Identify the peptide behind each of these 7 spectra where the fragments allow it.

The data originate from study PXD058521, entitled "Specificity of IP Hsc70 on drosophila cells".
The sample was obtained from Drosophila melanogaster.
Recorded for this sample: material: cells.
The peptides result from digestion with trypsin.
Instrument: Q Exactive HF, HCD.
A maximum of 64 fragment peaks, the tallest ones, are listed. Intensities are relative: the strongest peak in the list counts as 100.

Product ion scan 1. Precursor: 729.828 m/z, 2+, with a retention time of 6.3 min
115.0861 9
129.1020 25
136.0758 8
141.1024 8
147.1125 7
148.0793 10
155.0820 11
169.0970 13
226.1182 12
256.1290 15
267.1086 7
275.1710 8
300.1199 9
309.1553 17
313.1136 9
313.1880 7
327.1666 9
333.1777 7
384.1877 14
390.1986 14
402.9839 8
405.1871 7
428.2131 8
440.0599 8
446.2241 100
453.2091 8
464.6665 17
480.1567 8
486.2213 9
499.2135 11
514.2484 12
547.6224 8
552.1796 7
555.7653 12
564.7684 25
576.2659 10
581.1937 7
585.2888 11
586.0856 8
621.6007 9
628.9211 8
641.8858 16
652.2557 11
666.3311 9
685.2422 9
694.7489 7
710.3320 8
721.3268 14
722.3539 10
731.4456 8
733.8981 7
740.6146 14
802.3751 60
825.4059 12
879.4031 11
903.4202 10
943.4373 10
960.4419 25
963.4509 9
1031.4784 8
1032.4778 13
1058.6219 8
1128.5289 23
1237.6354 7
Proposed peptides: {"GDTGPAGTP(+15.99)GWP(+15.99)GEK": "fair"}
Marked peaks:
115.0861 9 unknown
129.1020 25 y1-H2O
136.0758 8 unknown
141.1024 8 unknown
147.1125 7 y1
148.0793 10 unknown
155.0820 11 unknown
169.0970 13 unknown
226.1182 12 int(GPA)
256.1290 15 int(TGP)
267.1086 7 unknown
275.1710 8 unknown
300.1199 9 int(P(+15.99)GE)
309.1553 17 unknown
313.1136 9 b4-H2O
313.1880 7 unknown
327.1666 9 int(TGPA)
333.1777 7 y3
384.1877 14 unknown
390.1986 14 unknown
402.9839 8 unknown
405.1871 7 unknown
428.2131 8 y4-H2O
440.0599 8 unknown
446.2241 100 y4
453.2091 8 unknown
464.6665 17 unknown
480.1567 8 unknown
486.2213 9 unknown
499.2135 11 b6
514.2484 12 unknown
547.6224 8 unknown
552.1796 7 unknown
555.7653 12 y11-H2O++
564.7684 25 y11++
576.2659 10 unknown
581.1937 7 unknown
585.2888 11 unknown
586.0856 8 unknown
621.6007 9 unknown
628.9211 8 unknown
641.8858 16 unknown
652.2557 11 unknown
666.3311 9 unknown
685.2422 9 unknown
694.7489 7 unknown
710.3320 8 unknown
721.3268 14 unknown
722.3539 10 unknown
731.4456 8 unknown
733.8981 7 unknown
740.6146 14 unknown
802.3751 60 y7
825.4059 12 unknown
879.4031 11 unknown
903.4202 10 y8
943.4373 10 unknown
960.4419 25 y9
963.4509 9 unknown
1031.4784 8 y10
1032.4778 13 unknown
1058.6219 8 unknown
1128.5289 23 y11
1237.6354 7 unknown

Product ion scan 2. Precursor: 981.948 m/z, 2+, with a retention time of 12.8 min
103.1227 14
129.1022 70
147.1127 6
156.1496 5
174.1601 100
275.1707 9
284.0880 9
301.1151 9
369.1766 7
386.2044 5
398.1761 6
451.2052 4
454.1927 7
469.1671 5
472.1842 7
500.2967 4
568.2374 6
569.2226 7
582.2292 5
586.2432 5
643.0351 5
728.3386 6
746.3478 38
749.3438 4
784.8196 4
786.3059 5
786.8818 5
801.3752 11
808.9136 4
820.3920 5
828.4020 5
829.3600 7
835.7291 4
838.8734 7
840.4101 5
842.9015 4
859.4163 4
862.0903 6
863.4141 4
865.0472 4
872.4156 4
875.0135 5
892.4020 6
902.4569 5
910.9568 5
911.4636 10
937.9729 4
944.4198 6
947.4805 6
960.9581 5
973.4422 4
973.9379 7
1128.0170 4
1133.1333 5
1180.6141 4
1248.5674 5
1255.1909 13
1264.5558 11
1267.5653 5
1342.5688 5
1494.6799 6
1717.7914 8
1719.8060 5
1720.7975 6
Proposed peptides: {"QGDIGDIGFQGEP(+15.99)GWDGAK": "speculative"}
Marked peaks:
103.1227 14 unknown
129.1022 70 y1-H2O
147.1127 6 y1
156.1496 5 unknown
174.1601 100 unknown
275.1707 9 y3
284.0880 9 b3-NH3
301.1151 9 b3
369.1766 7 unknown
386.2044 5 unknown
398.1761 6 unknown
451.2052 4 unknown
454.1927 7 b5-NH3
469.1671 5 unknown
472.1842 7 int(P(+15.99)GWD)
500.2967 4 unknown
568.2374 6 b6-H2O
569.2226 7 b6-NH3
582.2292 5 unknown
586.2432 5 b6
643.0351 5 unknown
728.3386 6 y7-H2O
746.3478 38 y7
749.3438 4 unknown
784.8196 4 unknown
786.3059 5 unknown
786.8818 5 unknown
801.3752 11 unknown
808.9136 4 unknown
820.3920 5 unknown
828.4020 5 unknown
829.3600 7 unknown
835.7291 4 unknown
838.8734 7 unknown
840.4101 5 unknown
842.9015 4 unknown
859.4163 4 unknown
862.0903 6 unknown
863.4141 4 unknown
865.0472 4 unknown
872.4156 4 unknown
875.0135 5 unknown
892.4020 6 unknown
902.4569 5 unknown
910.9568 5 unknown
911.4636 10 unknown
937.9729 4 unknown
944.4198 6 unknown
947.4805 6 unknown
960.9581 5 unknown
973.4422 4 p-NH3++
973.9379 7 p-NH3++ isotope
1128.0170 4 unknown
1133.1333 5 unknown
1180.6141 4 unknown
1248.5674 5 unknown
1255.1909 13 unknown
1264.5558 11 y12
1267.5653 5 unknown
1342.5688 5 unknown
1494.6799 6 unknown
1717.7914 8 unknown
1719.8060 5 unknown
1720.7975 6 unknown

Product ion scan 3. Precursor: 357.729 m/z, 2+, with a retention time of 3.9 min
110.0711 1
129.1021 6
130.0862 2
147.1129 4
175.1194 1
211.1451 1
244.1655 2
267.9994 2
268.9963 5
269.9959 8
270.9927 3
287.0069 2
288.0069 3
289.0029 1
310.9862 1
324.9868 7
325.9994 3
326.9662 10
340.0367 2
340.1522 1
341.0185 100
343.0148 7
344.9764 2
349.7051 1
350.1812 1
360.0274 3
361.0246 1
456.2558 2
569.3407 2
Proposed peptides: {"VTAAKPK": "speculative"}
Marked peaks:
110.0711 1 unknown
129.1021 6 y1-H2O
130.0862 2 y1-NH3
147.1129 4 y1
175.1194 1 unknown
211.1451 1 unknown
244.1655 2 y2
267.9994 2 unknown
268.9963 5 unknown
269.9959 8 unknown
270.9927 3 unknown
287.0069 2 unknown
288.0069 3 unknown
289.0029 1 unknown
310.9862 1 unknown
324.9868 7 unknown
325.9994 3 unknown
326.9662 10 unknown
340.0367 2 unknown
340.1522 1 unknown
341.0185 100 unknown
343.0148 7 unknown
344.9764 2 unknown
349.7051 1 unknown
350.1812 1 unknown
360.0274 3 unknown
361.0246 1 unknown
456.2558 2 unknown
569.3407 2 unknown

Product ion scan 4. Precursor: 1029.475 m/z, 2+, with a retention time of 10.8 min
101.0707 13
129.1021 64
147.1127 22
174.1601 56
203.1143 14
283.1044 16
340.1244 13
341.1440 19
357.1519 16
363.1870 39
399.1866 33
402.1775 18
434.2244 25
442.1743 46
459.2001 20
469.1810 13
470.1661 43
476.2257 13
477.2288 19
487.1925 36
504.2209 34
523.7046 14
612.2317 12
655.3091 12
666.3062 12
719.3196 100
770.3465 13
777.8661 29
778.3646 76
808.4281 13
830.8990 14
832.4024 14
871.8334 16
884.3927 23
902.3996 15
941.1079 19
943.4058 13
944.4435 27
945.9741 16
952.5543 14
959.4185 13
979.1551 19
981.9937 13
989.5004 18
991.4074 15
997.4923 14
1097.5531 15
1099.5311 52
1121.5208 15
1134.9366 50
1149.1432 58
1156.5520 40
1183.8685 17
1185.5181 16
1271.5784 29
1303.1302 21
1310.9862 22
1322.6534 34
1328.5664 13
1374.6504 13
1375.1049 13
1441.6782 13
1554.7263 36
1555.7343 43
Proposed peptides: {"GNQGFP(+15.99)GLDGPP(+15.99)GLP(+15.99)GDASEK": "fair"}
Marked peaks:
101.0707 13 immonium Q
129.1021 64 y1-H2O
147.1127 22 y1
174.1601 56 unknown
203.1143 14 unknown
283.1044 16 b3-NH3
340.1244 13 b4-NH3
341.1440 19 unknown
357.1519 16 b4
363.1870 39 y3
399.1866 33 int(P(+15.99)GLD)
402.1775 18 unknown
434.2244 25 y4
442.1743 46 unknown
459.2001 20 unknown
469.1810 13 unknown
470.1661 43 unknown
476.2257 13 a5
477.2288 19 unknown
487.1925 36 b5-NH3
504.2209 34 b5
523.7046 14 unknown
612.2317 12 unknown
655.3091 12 unknown
666.3062 12 unknown
719.3196 100 y7
770.3465 13 b8-NH3
777.8661 29 y16++
778.3646 76 unknown
808.4281 13 unknown
830.8990 14 unknown
832.4024 14 y8
871.8334 16 unknown
884.3927 23 b9-H2O
902.3996 15 b9
941.1079 19 unknown
943.4058 13 unknown
944.4435 27 unknown
945.9741 16 unknown
952.5543 14 unknown
959.4185 13 b10
979.1551 19 unknown
981.9937 13 unknown
989.5004 18 unknown
991.4074 15 unknown
997.4923 14 unknown
1097.5531 15 unknown
1099.5311 52 y11
1121.5208 15 unknown
1134.9366 50 unknown
1149.1432 58 unknown
1156.5520 40 y12
1183.8685 17 unknown
1185.5181 16 unknown
1271.5784 29 y13
1303.1302 21 unknown
1310.9862 22 unknown
1322.6534 34 unknown
1328.5664 13 unknown
1374.6504 13 unknown
1375.1049 13 unknown
1441.6782 13 y15
1554.7263 36 y16
1555.7343 43 y16 isotope

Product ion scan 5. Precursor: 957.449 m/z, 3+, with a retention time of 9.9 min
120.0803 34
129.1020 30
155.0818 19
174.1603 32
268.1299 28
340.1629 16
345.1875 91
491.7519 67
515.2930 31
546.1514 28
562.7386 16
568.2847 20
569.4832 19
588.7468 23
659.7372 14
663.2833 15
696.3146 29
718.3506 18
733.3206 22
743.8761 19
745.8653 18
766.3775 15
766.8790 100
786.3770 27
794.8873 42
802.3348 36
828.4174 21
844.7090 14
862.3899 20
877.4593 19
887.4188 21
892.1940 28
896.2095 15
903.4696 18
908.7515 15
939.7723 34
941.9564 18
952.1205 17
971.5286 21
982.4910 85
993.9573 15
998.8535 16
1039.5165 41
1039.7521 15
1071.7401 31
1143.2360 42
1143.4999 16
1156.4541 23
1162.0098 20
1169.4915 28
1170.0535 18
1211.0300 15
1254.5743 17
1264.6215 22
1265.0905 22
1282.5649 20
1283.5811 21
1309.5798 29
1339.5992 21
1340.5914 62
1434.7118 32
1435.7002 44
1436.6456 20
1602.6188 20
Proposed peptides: {"SERGEAGDYGFIGPP(+15.99)GPQGPP(+15.99)GEAGLP(+15.99)GR": "speculative"}
Marked peaks:
120.0803 34 immonium F
129.1020 30 unknown
155.0818 19 unknown
174.1603 32 unknown
268.1299 28 int(GPP(+15.99))
340.1629 16 int(GPQG)
345.1875 91 y3
491.7519 67 y10++
515.2930 31 y5
546.1514 28 unknown
562.7386 16 unknown
568.2847 20 unknown
569.4832 19 unknown
588.7468 23 unknown
659.7372 14 unknown
663.2833 15 unknown
696.3146 29 unknown
718.3506 18 unknown
733.3206 22 unknown
743.8761 19 unknown
745.8653 18 unknown
766.3775 15 y16++
766.8790 100 unknown
786.3770 27 y17-NH3++
794.8873 42 y17++
802.3348 36 b8
828.4174 21 unknown
844.7090 14 unknown
862.3899 20 unknown
877.4593 19 unknown
887.4188 21 unknown
892.1940 28 unknown
896.2095 15 unknown
903.4696 18 unknown
908.7515 15 unknown
939.7723 34 unknown
941.9564 18 unknown
952.1205 17 unknown
971.5286 21 unknown
982.4910 85 y10
993.9573 15 unknown
998.8535 16 unknown
1039.5165 41 y11
1039.7521 15 unknown
1071.7401 31 unknown
1143.2360 42 unknown
1143.4999 16 unknown
1156.4541 23 unknown
1162.0098 20 unknown
1169.4915 28 b11
1170.0535 18 unknown
1211.0300 15 unknown
1254.5743 17 b26-H2O++
1264.6215 22 y13
1265.0905 22 unknown
1282.5649 20 b12
1283.5811 21 unknown
1309.5798 29 unknown
1339.5992 21 b13
1340.5914 62 unknown
1434.7118 32 y15
1435.7002 44 unknown
1436.6456 20 b14
1602.6188 20 unknown

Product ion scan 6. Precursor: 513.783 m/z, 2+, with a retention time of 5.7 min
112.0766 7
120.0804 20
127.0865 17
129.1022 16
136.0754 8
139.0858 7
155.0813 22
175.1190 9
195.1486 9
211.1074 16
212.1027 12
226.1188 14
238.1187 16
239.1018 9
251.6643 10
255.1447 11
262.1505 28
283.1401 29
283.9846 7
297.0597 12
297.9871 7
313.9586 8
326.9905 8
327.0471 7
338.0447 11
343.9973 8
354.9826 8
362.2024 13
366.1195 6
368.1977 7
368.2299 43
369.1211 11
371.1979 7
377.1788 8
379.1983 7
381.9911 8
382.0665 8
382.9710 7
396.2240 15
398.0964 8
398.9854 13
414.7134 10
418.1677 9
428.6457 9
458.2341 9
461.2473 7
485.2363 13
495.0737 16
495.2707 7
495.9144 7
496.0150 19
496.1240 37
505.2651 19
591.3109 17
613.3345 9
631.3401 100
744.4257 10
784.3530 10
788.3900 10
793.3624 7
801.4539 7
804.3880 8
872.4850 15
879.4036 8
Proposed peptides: {"GPAGIP(+15.99)GVSGAK": "tentative"}
Marked peaks:
112.0766 7 unknown
120.0804 20 unknown
127.0865 17 a2
129.1022 16 y1-H2O
136.0754 8 unknown
139.0858 7 unknown
155.0813 22 b2
175.1190 9 unknown
195.1486 9 unknown
211.1074 16 unknown
212.1027 12 unknown
226.1188 14 b3
238.1187 16 unknown
239.1018 9 unknown
251.6643 10 unknown
255.1447 11 a4
262.1505 28 unknown
283.1401 29 b4
283.9846 7 unknown
297.0597 12 unknown
297.9871 7 unknown
313.9586 8 unknown
326.9905 8 unknown
327.0471 7 unknown
338.0447 11 unknown
343.9973 8 unknown
354.9826 8 unknown
362.2024 13 y4
366.1195 6 unknown
368.1977 7 unknown
368.2299 43 a5
369.1211 11 unknown
371.1979 7 unknown
377.1788 8 unknown
379.1983 7 unknown
381.9911 8 unknown
382.0665 8 unknown
382.9710 7 unknown
396.2240 15 b5
398.0964 8 unknown
398.9854 13 unknown
414.7134 10 unknown
418.1677 9 unknown
428.6457 9 unknown
458.2341 9 unknown
461.2473 7 unknown
485.2363 13 int(P(+15.99)GVSGA)
495.0737 16 unknown
495.2707 7 unknown
495.9144 7 unknown
496.0150 19 unknown
496.1240 37 unknown
505.2651 19 p-NH3++
591.3109 17 unknown
613.3345 9 y7-H2O
631.3401 100 y7
744.4257 10 y8
784.3530 10 unknown
788.3900 10 unknown
793.3624 7 unknown
801.4539 7 y9
804.3880 8 unknown
872.4850 15 y10
879.4036 8 unknown

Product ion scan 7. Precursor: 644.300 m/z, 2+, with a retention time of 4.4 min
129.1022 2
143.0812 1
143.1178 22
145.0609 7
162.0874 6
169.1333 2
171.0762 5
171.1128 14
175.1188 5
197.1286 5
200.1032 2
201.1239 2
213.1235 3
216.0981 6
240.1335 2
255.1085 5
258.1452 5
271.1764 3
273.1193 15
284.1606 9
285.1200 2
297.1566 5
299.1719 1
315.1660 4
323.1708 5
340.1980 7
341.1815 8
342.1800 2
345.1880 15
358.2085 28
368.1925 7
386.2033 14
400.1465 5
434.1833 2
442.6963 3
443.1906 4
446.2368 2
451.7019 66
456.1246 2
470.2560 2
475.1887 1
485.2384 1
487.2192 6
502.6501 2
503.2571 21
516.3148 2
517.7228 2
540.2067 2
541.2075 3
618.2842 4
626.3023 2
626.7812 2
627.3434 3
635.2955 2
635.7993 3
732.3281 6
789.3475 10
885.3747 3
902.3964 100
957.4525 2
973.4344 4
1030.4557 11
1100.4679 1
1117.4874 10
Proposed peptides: {"GLSGAP(+15.99)GNDGTP(+15.99)GR": "fair"}
Marked peaks:
129.1022 2 unknown
143.0812 1 int(P(+15.99)G-CO)
143.1178 22 a2
145.0609 7 int(SG)
162.0874 6 unknown
169.1333 2 unknown
171.0762 5 int(P(+15.99)G)
171.1128 14 b2
175.1188 5 y1
197.1286 5 unknown
200.1032 2 unknown
201.1239 2 int(LS)
213.1235 3 unknown
216.0981 6 int(SGA)
240.1335 2 b3-H2O
255.1085 5 unknown
258.1452 5 b3
271.1764 3 unknown
273.1193 15 unknown
284.1606 9 unknown
285.1200 2 int(P(+15.99)GN)
297.1566 5 b4-H2O
299.1719 1 unknown
315.1660 4 b4
323.1708 5 unknown
340.1980 7 unknown
341.1815 8 unknown
342.1800 2 unknown
345.1880 15 y3
358.2085 28 a5
368.1925 7 b5-H2O
386.2033 14 b5
400.1465 5 int(P(+15.99)GND)
434.1833 2 unknown
442.6963 3 y9-H2O++
443.1906 4 y9-NH3++
446.2368 2 y4
451.7019 66 y9++
456.1246 2 unknown
470.2560 2 unknown
475.1887 1 unknown
485.2384 1 unknown
487.2192 6 y10++
502.6501 2 unknown
503.2571 21 y5
516.3148 2 unknown
517.7228 2 unknown
540.2067 2 unknown
541.2075 3 unknown
618.2842 4 y6
626.3023 2 unknown
626.7812 2 unknown
627.3434 3 unknown
635.2955 2 p-H2O++
635.7993 3 p-H2O++ isotope
732.3281 6 y7
789.3475 10 y8
885.3747 3 y9-NH3
902.3964 100 y9
957.4525 2 unknown
973.4344 4 y10
1030.4557 11 y11
1100.4679 1 y12-NH3
1117.4874 10 y12